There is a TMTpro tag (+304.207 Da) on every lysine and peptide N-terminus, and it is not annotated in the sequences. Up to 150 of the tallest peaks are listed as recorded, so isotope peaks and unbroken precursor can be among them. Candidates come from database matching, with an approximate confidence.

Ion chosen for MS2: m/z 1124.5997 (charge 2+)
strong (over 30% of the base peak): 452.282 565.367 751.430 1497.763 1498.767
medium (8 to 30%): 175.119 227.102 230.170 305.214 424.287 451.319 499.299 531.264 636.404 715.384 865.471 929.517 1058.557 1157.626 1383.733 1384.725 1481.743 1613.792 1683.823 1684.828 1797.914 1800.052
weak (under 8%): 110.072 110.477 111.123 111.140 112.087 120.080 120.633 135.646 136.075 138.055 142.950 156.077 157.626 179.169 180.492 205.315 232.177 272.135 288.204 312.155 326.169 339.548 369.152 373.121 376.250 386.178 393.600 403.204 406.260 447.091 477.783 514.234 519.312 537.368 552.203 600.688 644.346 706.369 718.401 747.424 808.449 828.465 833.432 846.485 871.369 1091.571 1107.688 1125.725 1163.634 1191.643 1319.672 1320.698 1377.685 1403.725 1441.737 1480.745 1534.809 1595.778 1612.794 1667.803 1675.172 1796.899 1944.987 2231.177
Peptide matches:
- FIADGGPEVETIALQNNR (confidence 0.99)
Mods: only the fixed ones
Molecular formula: C92[13C]7H159N25[15N]2O32
Calculated mass: 2247.1820 Da
Cleavages seen: 15 of 17
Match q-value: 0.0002
Protein's organism: Mus musculus
Precursor neutral mass: 2247.185 Da
Residues the ladder does not order: P7-E8
Explained peaks: b1 (452.282), y14 (1497.763), b4 (751.430), b2 (565.367), a1 (424.287), intact tag (305.214), b6 (865.471), y8 (929.517), y6 (715.384), b3 (636.404), y1 (175.119), y10 (1157.626), y9 (1058.557), y4 (531.264), internal-PE (227.102), y16 (1683.823), y12 (1383.733), y15 (1612.794), y5 (644.346), y3-NH3 (386.178), b8 (1091.571), y3 (403.204), a2 (537.368), y7 (828.465), y2-NH3 (272.135), y17 (1796.899), y15-NH3 (1595.778), y14-NH3 (1480.745), b5 (808.449), y4-NH3 (514.234), b10 (1319.672), internal-PEV (326.169), Imm-F (120.080), Imm-R-NH3 (112.087)

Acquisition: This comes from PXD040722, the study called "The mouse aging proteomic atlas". Biological source: Mus musculus. Sample details: strain: C57BL/6J; genotype: wild type; mixed in run: ages 6, 15, 24 and 30 months. Protease for the digest: trypsin. Recorded on Orbitrap Fusion Lumos.